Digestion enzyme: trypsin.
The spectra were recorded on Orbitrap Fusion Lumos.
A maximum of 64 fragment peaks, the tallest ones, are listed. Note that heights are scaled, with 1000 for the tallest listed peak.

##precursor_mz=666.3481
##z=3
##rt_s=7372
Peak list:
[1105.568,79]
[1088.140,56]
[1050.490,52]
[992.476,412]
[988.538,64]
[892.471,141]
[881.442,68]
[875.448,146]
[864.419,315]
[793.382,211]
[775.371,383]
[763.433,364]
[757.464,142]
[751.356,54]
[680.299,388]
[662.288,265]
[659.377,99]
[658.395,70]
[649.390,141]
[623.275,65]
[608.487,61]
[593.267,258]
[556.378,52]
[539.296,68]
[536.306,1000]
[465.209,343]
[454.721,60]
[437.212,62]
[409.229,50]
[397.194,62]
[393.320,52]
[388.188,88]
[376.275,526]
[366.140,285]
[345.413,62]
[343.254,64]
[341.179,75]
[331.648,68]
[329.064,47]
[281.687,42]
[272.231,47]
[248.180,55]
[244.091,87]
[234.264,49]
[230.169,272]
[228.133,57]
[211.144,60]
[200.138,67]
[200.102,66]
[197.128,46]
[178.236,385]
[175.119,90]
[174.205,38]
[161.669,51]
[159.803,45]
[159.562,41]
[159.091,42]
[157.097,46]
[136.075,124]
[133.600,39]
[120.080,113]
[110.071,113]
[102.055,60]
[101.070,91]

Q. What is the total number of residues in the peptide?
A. The peptide has 15 residues.

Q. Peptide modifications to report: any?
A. Yes. The peptide carries the following: acetylation on the N-terminus, carbamidomethylation on C14 and a TMT 6/10/11-plex tag on K15.

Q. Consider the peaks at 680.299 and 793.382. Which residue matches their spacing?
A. The residue matching the gap of 113.083 is leucine or isoleucine (L/I), residue mass 113.084.

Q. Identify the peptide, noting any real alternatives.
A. (+42.01)-ADHVQSLAQLENLC(+57.02)K(+229.16)
How sure: 99%

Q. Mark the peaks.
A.
101.070 → immonium Q
102.055 → immonium E
110.071 → immonium H
200.102 → int. AQ
200.138 → int. VQ-CO
228.133 → int. VQ
230.169 → intact tag
244.091 → int. EN
331.648 → b6-H2O++
366.140 → b3
376.275 → y1
388.188 → b7-H2O++
397.194 → b7++
437.212 → a4
465.209 → b4
536.306 → y2
593.267 → b5
649.390 → y3
659.377 → y9++
662.288 → b6-H2O
680.299 → b6
763.433 → y4
775.371 → b7-H2O
793.382 → b7
864.419 → b8
875.448 → y5-NH3
892.471 → y5
988.538 → y6-NH3
992.476 → b9
1105.568 → b10

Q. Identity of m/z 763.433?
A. At m/z 763.433: y4, corresponding to the last 4 residues (NLCK), charge 1+.

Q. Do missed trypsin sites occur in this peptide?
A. Count: 0.

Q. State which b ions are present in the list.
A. b3, b4, b5, b6, b7, b8, b9 and b10.

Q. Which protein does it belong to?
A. Importin N-terminal domain-containing protein (XPO7, A0ABI7ZA60), residues 2 to 16.